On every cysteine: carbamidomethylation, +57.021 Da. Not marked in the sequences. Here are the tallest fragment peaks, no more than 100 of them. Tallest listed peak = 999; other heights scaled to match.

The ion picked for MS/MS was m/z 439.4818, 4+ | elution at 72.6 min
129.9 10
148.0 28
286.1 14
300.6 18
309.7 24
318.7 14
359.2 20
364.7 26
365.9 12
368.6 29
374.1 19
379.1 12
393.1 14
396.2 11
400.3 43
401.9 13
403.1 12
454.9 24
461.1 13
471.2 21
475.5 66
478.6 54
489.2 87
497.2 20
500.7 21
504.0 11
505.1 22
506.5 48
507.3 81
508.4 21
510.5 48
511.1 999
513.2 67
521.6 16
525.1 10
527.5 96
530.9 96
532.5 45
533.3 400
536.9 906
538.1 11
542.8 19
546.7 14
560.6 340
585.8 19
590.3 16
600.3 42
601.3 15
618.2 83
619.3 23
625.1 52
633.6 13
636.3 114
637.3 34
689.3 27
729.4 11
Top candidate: IKRWFAFAVEKCAE (0.99)
Modified residues: only the fixed ones
Formula: C82H123N21O20S
Precursor error: +0.4 ppm
Bonds covered: 5 of 13
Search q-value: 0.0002
Protein match: Probable 5-methyltetrahydropteroyltriglutamate--homocysteine methyltransferase (met26, Q9UT19)
Residues: 350-363
Residues the ladder does not order: I1-F7, K11-A13
Assigned peaks: y1 at 148.0; b7(2+) at 475.5; y4-18 at 489.2; y4 at 507.3; y4+i at 508.4; b8(2+) at 511.1; b13(3+) at 536.9; b9(2+) at 560.6; y5-18 at 618.2; b10(2+) at 625.1; y5 at 636.3; y5+i at 637.3

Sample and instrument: The sample comes from Schizosaccharomyces pombe OY26. Sample details: strain: oy26; material: whole cell lysate; extract: in-gel digest with GluC. Digestion enzyme: Glu-C. Spectra were acquired by CID fragmentation; the instrument was LTQ Orbitrap Elite. The fragment scans are low resolution (about ±0.5 m/z).